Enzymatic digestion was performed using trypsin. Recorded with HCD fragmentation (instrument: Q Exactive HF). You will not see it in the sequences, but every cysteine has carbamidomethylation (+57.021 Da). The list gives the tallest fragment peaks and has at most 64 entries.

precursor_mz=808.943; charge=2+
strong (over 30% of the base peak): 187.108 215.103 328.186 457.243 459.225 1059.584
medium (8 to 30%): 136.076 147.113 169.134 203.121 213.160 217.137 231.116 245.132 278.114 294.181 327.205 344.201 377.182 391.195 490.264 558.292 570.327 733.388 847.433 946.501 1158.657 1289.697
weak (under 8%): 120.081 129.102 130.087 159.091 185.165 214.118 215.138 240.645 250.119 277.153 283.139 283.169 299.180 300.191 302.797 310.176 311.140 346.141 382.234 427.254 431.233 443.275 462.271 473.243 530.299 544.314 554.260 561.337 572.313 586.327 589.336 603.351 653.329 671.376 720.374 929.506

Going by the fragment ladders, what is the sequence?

Neutral precursor mass: 1615.871 Da, from m/z 808.943 at charge 2+.

The y-ion series, read from the C-terminus, with a start of 19.018 (water plus a proton):
y1 147.113: +128.095 = K
y2 294.181: +147.068 = F
y3 457.243: +163.062 = Y
y4 570.327: +113.084 = L/I
y5 733.388: +163.061 = Y
y6 847.433: +114.045 = N
y7 946.501: +99.068 = V
y8 1059.584: +113.083 = L/I
y9 1158.657: +99.073 = V
y10 1289.697: +131.040 = M
From the final y ion to the full peptide (MH+): 327.18 = an unassigned stretch

b series, N-terminal end first, starting from the mass of a proton (1.007):
b2 215.103: +214.096 = perhaps D + V (order unknown)
b3 328.186: +113.083 = L/I
b4 459.225: +131.039 = M
b5 558.292: +99.067 = V
b6 671.376: +113.084 = L/I

What the steps support is <214.096>LMVLVNYLYFK; they leave the rest open. Leu and Ile weigh the same, so both are written L.

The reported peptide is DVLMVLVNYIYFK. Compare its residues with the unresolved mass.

- DV: calculated 214.095, observed 214.096
The whole peptide comes to 1615.868 Da, against 1615.871 measured.

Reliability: confident
Peaks accounted for:
ion	m/z
b2+	215.103
b3+	328.186
a2+	187.108
y8+	1059.584
y3+	457.243
b4+	459.225
y9+	1158.657
y7+	946.501
y6+	847.433
LM internal	245.132
LVNY internal	490.264
y2+	294.181
NYI internal	391.195
y4+	570.327
VNY internal	377.182
LM-CO internal	217.137
VLM internal	344.201
b5+	558.292
y1+	147.113
y10+	1289.697
LVN internal	327.205
imm(Y)	136.076
VL internal	213.160
MV internal	231.116
NY internal	278.114
y5+	733.388
MV-CO internal	203.121
VN internal	214.118
VL-CO internal	185.165
y1-NH3+	130.087
NYIY internal	554.260
y1-H2O+	129.102
imm(F)	120.081
y2-NH3+	277.153
NY-CO internal	250.119
b6+	671.376
YF internal	311.140
a3+	300.191
a4+	431.233
y8++	530.299
b3-H2O+	310.176